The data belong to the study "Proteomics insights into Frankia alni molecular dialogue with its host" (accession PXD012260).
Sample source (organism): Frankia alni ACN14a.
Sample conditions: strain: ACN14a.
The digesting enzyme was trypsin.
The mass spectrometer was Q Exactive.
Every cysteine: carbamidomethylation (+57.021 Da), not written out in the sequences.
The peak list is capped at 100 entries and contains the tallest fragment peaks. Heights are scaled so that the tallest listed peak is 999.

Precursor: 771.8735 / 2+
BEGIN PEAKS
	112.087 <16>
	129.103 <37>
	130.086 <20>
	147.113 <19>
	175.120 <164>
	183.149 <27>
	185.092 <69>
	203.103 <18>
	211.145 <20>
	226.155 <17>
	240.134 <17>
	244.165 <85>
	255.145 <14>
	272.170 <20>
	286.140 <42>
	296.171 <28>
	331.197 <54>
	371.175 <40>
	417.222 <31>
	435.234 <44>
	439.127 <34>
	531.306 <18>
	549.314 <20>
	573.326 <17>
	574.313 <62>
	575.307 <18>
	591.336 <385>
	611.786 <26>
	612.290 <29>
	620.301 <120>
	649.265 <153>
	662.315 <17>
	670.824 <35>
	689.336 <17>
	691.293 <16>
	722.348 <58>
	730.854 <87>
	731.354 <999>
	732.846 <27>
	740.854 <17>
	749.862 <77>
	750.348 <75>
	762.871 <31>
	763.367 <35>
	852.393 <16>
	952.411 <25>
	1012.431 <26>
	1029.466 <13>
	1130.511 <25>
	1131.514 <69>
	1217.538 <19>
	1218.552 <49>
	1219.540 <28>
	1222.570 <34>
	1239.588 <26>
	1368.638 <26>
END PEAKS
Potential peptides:
- TTTPLCYDPYRR (prob. 90%)
Chemical formula: C67H103N19O21S; Monoisotopic mass: 1541.7297 Da; Error: +1.8 ppm; Share of listed intensity explained: 43%; Backbone bonds with an ion: 5 of 11; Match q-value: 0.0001; From protein: sulfate adenylyltransferase (cysN, Q0RNX8); Protein positions: 379-390; Precursor neutral mass: 1541.732 Da; Order not fixed by the main ion series: P4-L5, C6-D8, P9-R11
Peak annotations: 112.087 = immonium R-NH3, 175.120 = y1, 185.092 = b2-H2O, 203.103 = b2, 286.140 = b3-H2O, 371.175 = int PLC, 417.222 = int PYR, 439.127 = int CYD, 573.326 = y4-H2O, 574.313 = y4-NH3, 591.336 = y4, 611.786 = y9-NH3^2, 612.290 = y9-NH3^2 M+1, 620.301 = y9^2, 649.265 = int PLCYD, 662.315 = y10-NH3^2, 670.824 = y10^2, 689.336 = y5-NH3, 762.871 = p-H2O^2, 763.367 = p-NH3^2, 852.393 = y6-NH3, 952.411 = b8, 1012.431 = y7-NH3, 1029.466 = y7, 1222.570 = y9-NH3, 1239.588 = y9, 1368.638 = b11